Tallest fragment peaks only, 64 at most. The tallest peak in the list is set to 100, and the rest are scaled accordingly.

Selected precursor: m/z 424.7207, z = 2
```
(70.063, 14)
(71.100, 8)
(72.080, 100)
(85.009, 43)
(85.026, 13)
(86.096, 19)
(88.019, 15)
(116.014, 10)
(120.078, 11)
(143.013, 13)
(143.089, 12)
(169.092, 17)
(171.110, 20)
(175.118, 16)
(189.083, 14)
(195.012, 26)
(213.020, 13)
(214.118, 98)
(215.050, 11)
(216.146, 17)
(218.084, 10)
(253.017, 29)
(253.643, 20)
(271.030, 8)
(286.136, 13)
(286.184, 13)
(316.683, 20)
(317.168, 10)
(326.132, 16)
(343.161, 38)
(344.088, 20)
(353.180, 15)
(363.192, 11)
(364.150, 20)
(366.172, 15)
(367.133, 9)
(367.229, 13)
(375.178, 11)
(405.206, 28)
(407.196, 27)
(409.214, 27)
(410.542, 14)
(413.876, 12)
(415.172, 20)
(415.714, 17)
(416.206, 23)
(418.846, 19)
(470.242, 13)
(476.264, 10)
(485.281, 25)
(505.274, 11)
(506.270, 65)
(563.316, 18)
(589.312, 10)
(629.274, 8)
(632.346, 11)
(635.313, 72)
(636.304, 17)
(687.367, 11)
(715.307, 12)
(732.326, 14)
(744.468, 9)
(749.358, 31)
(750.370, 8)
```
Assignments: [(175.12, "y(1)"), (409.21, "y(3)"), (506.27, "y(4)"), (253.64, "y(4)²⁺"), (635.31, "y(5)"), (749.36, "y(6)"), (375.18, "y(6)²⁺"), (214.12, "b(2)"), (343.16, "b(3)"), (732.33, "y(6)-NH3"), (366.17, "y(6)-H2O²⁺"), (326.13, "b(3)-NH3"), (415.71, "prec-H2O²⁺"), (416.21, "prec-NH3²⁺"), (70.06, "P immonium"), (72.08, "V immonium")]
Top hit: VNEPSFR (90%)
Monoisotopic mass: 847.4188 Da
Error: +9.5 ppm
Explained intensity: 44%
Cleavages seen: 5 of 6
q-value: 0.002
Protein: 31 kDa ribonucleoprotein (L484_017695, W9SGL6)
Precursor neutral mass: 847.427 Da
Order taken from the database: S5-F6

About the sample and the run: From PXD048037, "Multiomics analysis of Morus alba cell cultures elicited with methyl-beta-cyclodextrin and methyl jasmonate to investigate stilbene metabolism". Sample species: Morus alba. Recorded for this sample: material: suspension culture cells; extract: total protein, phenol extraction, tryptic digest. Digestion was done with trypsin. Peptides were fragmented with CID and the spectra were recorded on 6550 iFunnel Q-TOF LC/MS.